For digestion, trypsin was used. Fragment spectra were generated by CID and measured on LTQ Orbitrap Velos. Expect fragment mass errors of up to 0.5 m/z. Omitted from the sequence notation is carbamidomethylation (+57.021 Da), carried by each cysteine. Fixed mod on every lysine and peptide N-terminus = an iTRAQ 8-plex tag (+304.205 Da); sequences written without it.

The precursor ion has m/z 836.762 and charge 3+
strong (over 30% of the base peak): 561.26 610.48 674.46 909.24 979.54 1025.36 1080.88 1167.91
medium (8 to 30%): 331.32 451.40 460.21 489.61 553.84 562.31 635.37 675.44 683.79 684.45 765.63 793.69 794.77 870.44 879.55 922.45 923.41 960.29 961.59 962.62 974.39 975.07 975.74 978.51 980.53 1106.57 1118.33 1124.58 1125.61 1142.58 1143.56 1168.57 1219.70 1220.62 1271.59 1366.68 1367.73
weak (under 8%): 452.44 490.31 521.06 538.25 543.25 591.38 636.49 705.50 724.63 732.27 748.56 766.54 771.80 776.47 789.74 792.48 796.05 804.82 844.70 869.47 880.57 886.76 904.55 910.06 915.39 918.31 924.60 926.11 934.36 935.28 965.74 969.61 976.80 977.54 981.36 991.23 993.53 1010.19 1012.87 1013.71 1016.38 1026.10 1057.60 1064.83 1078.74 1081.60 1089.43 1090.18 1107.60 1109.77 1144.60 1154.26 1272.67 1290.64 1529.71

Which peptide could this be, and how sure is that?
* SENPM(ox)VQLFYGTFLTEGVR (99%)

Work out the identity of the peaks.
331.32 = y3; 460.21 = y4; 490.31 = y9^2; 553.84 = b7^2; 561.26 = y5; 562.31 = y5+i; 610.48 = b8^2; 635.37 = b3; 636.49 = b3+i; 674.46 = y6; 675.44 = y6+i; 683.79 = b9^2; 765.63 = b10^2; 879.55 = b5; 880.57 = b5+i; 904.55 = y8-18; 909.24 = b13-18^2; 922.45 = y8; 974.39 = b14^2; 978.51 = b6; 979.54 = y9; 980.53 = y9+i; 1025.36 = b15^2; 1080.88 = b16-18^2; 1106.57 = b7; 1107.60 = b7+i; 1118.33 = b17^2; 1124.58 = y10-18; 1125.61 = y10-18+i; 1142.58 = y10; 1143.56 = y10+i; 1167.91 = b18^2; 1219.70 = b8; 1366.68 = b9; 1367.73 = b9+i; 1529.71 = b10

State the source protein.
Ubiquitin carboxyl-terminal hydrolase 28 (Usp28, D3ZJ96, Rattus norvegicus), residues 285 to 303.

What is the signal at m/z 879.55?
Assignment for m/z 879.55: b5, i.e. the first 5 residues (SENPM), charge 1+.